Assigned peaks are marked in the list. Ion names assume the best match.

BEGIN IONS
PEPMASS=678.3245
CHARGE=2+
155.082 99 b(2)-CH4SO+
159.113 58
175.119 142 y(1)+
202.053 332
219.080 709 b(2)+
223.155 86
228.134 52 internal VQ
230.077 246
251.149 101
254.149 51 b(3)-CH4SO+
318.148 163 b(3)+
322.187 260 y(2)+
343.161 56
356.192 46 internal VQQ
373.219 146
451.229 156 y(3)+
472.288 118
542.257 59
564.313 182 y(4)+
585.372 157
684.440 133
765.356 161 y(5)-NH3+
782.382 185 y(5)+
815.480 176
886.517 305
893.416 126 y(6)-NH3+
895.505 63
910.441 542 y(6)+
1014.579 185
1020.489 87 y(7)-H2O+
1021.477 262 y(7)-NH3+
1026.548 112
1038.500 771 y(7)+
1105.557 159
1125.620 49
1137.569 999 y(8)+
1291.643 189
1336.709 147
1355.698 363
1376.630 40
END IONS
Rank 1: AM[+15.9949]VQQW[+31.9898]LEFR, probability 0.90
PTMs: oxidation on M2 and dioxidation on W6 | Precursor mass error: +0.4 ppm | Share of listed intensity explained: 60% | Organism: Mus musculus

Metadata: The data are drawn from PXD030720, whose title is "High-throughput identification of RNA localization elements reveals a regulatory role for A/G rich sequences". Source organism: Mus musculus. Conditions of this sample: material: RNA pull-down eluate from differentiated neuronal cell lysate; extract: desthiobiotinylated RNA affinity purification. Enzyme: trypsin. MS instrument: Q Exactive HF. Multiply charged fragments may be listed at their singly charged m/z, since the data were charge-deconvoluted.